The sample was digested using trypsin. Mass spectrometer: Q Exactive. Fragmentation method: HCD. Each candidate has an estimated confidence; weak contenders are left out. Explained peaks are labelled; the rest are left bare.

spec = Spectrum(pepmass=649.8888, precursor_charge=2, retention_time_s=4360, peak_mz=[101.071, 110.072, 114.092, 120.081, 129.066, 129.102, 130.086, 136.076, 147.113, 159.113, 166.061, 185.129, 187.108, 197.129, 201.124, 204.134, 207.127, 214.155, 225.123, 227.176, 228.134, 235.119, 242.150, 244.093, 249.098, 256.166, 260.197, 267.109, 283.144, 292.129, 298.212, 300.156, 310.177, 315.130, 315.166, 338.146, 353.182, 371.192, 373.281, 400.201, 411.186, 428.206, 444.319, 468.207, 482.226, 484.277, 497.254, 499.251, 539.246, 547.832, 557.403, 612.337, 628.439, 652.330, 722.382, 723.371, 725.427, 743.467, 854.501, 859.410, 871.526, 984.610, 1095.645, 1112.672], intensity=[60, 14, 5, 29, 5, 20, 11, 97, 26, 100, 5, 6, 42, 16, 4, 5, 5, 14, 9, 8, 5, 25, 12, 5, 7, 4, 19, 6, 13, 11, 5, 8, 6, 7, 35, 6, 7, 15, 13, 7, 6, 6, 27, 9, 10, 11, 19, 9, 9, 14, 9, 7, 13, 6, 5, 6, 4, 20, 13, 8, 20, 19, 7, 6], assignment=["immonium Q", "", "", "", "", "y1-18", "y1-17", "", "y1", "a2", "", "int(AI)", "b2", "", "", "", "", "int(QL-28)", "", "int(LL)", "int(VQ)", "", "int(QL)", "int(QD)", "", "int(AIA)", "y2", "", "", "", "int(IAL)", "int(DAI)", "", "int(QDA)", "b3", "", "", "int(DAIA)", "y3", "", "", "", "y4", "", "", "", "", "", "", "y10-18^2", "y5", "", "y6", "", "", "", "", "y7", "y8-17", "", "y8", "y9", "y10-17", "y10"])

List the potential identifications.
SVQLQDAIALLK
P(correct): 0.99
Next best: none close

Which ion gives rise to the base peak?
m/z 159.113 is identified as a2, representing the first 2 residues (SV), charge 1+, minus CO.

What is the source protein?
LD25466p (Dmel\CG5776, Q9VK63), residues 179 to 190.

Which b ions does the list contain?
b2 and b3.